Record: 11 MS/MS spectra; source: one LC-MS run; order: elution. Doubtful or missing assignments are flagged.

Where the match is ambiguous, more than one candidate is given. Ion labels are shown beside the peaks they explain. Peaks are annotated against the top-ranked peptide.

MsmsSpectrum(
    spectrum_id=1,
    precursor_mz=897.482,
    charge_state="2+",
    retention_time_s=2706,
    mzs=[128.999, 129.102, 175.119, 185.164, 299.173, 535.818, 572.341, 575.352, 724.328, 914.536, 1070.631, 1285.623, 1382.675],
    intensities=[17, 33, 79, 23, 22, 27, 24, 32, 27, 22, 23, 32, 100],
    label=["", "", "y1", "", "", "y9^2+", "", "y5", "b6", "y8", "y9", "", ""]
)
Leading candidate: FFEKGDRPLEIVSTR
Confidence: fairly confident, 90%
PTMs: none | Share of listed intensity explained: 46% | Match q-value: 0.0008 | Observed mass: 1792.949 Da

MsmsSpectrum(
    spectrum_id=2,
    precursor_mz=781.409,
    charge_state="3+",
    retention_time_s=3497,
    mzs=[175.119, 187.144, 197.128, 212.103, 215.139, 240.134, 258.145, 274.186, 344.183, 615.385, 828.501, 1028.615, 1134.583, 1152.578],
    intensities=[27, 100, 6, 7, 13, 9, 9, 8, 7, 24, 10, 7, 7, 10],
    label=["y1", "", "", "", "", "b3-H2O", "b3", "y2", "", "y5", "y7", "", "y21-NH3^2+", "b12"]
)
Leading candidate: GTVVLDHSGSAQYAQNVEIVVR
Confidence: fairly confident, 90%
PTMs: none | Share of listed intensity explained: 42% | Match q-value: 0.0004 | Observed mass: 2341.205 Da

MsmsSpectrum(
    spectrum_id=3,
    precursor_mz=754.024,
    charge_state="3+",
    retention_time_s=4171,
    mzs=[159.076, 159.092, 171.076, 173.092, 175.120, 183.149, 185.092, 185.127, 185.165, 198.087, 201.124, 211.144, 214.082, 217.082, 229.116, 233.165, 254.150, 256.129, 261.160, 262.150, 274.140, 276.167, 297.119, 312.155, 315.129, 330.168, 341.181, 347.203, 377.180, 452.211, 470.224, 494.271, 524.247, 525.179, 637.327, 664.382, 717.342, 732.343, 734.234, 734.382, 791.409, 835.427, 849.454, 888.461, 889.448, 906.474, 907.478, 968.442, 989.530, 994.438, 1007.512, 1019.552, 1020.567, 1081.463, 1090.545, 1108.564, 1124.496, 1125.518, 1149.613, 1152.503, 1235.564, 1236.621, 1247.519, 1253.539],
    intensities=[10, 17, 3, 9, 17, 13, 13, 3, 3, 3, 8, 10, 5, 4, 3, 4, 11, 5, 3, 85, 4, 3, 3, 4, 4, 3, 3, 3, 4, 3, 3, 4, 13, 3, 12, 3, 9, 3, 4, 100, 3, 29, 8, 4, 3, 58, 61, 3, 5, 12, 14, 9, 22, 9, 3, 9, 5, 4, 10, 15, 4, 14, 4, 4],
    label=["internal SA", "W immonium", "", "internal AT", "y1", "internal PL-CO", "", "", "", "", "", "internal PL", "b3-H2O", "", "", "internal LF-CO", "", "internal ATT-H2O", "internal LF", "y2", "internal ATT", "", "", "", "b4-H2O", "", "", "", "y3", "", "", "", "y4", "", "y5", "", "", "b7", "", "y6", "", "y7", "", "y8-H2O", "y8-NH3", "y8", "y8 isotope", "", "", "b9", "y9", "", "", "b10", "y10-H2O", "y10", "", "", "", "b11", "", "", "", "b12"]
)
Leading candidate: GSSTWGRFDSATTATPLFDSR
Confidence: confident, 99%
PTMs: none | Share of listed intensity explained: 74% | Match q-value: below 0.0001 | Observed mass: 2259.050 Da

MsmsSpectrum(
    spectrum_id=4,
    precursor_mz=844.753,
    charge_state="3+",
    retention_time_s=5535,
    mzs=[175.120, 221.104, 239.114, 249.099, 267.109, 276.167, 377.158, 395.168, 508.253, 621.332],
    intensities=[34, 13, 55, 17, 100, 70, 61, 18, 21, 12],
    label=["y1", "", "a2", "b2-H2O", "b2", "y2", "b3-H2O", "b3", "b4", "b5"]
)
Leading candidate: HEQIITLEAEVADM[+15.9949]VERFETR
Confidence: fairly confident, 90%
PTMs: oxidation on M14 | Share of listed intensity explained: 97% | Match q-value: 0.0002 | Observed mass: 2531.237 Da

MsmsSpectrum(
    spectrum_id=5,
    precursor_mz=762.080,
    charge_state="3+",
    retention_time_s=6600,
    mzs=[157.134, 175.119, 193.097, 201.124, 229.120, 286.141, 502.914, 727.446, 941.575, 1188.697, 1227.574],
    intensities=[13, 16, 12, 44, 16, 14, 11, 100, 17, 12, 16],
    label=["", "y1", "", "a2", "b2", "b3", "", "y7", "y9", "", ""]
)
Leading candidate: DLGYETPSPIQAATIPTLLAGR
Confidence: tentative, 60%
Competing matches: something unlisted - tentative, 40%
Observed mass: 2283.218 Da

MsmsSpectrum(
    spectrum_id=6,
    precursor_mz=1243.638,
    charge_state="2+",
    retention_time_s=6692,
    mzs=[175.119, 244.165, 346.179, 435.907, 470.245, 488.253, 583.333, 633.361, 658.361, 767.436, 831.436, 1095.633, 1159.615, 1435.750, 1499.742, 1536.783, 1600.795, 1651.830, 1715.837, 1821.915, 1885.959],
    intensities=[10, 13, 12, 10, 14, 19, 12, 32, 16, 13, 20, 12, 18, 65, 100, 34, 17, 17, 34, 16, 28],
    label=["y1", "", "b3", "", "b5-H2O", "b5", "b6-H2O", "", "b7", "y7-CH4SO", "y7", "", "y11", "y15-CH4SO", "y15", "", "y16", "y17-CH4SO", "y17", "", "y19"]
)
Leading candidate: TMLAALGLDTPGADGALSPVEALM[+15.9949]R
Confidence: fairly confident, 90%
PTMs: oxidation on M24 | Share of listed intensity explained: 77% | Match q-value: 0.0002 | Observed mass: 2485.261 Da

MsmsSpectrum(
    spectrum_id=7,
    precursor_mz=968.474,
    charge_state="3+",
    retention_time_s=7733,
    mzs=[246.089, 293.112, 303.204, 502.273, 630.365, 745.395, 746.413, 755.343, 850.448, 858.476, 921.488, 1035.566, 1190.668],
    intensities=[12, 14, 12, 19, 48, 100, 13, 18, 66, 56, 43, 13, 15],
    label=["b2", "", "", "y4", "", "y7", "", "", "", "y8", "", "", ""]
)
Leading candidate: MNSVSGSSESESISQFFQILGSVAQQR
Confidence: tentative, 60%
Competing matches: something unlisted - tentative, 40%
Observed mass: 2902.400 Da

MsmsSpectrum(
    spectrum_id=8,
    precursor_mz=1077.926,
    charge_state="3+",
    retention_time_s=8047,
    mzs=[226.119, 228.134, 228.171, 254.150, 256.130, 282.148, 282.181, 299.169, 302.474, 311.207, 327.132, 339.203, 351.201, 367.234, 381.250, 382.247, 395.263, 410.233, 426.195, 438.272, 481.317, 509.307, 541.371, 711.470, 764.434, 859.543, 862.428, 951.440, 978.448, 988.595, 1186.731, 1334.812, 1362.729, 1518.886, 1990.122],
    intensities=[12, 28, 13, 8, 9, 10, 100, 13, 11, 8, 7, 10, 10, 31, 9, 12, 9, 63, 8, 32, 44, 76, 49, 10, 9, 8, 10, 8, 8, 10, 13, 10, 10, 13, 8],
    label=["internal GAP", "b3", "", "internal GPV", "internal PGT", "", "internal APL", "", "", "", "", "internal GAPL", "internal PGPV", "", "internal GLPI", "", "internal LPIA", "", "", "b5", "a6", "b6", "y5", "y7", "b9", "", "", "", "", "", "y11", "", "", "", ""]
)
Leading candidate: VGAPLAPGTPGPVEGADEVIAFAKEFGLPIAIK
Confidence: tentative, 60%
Competing matches: something unlisted - tentative, 40%
Observed mass: 3230.756 Da

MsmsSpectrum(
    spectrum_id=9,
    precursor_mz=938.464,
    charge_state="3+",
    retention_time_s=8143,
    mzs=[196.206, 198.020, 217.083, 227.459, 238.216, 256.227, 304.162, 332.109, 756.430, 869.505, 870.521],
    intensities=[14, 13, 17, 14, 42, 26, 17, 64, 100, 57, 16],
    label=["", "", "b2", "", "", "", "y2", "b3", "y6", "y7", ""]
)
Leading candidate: TDDLGEDDLRAVWEESILPLLEER
Confidence: tentative, 60%
Competing matches: something unlisted - tentative, 40%
Observed mass: 2812.370 Da

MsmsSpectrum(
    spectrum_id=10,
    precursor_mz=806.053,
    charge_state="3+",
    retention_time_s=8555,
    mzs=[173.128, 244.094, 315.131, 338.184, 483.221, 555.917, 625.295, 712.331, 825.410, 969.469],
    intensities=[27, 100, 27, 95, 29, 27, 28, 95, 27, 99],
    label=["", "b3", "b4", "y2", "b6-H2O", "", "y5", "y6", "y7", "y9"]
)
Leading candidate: DAGASVVQLFDSWAGSLSTADYR
Confidence: fairly confident, 90%
PTMs: none | Share of listed intensity explained: 90% | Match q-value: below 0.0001 | Observed mass: 2415.137 Da

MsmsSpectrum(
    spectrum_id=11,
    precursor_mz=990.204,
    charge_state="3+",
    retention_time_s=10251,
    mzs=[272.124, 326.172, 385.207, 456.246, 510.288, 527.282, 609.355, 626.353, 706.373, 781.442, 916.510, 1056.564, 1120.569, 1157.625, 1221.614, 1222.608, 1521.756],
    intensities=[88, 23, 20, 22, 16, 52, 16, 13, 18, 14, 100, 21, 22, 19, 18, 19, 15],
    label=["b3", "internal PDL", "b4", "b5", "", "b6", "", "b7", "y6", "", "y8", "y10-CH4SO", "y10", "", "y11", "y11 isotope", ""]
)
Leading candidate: DGVLAAVTPDLIAVLDLATGM[+15.9949]PITTESLR
Confidence: fairly confident, 90%
PTMs: oxidation on M21 | Share of listed intensity explained: 84% | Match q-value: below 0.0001 | Observed mass: 2967.590 Da

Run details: Species of origin: Microbacterium sp. Experimental condition: strain: HG3. Cleavage enzyme: trypsin. Instrument: Q Exactive HF.